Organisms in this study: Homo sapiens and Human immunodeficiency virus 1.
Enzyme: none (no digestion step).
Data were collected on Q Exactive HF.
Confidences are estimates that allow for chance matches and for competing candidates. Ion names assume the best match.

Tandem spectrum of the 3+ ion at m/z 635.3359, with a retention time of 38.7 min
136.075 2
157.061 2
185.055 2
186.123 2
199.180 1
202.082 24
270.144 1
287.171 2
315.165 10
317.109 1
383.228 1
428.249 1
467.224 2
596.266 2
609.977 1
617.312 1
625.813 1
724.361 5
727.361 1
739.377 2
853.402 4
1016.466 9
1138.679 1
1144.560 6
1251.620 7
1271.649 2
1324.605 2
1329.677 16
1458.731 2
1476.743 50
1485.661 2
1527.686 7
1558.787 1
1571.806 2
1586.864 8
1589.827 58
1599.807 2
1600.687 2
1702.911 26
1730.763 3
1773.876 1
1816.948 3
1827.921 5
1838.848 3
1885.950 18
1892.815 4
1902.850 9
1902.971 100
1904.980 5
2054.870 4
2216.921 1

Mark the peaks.
467.224 y3, 596.266 y4, 724.361 y5, 853.402 y6, 1016.466 y7, 1144.560 y8, 1329.677 y10, 1476.743 y11, 1589.827 y12, 1702.911 y13, 1816.948 y14, 202.082 b2, 315.165 b3, 428.249 b4, 1458.731 y11-H2O, 1571.806 y12-H2O, 185.055 b2-NH3, 287.171 a3, 186.123 internal GK, 136.075 imm. Y

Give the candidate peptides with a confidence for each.
  SNILFGKKYEKERYE	99%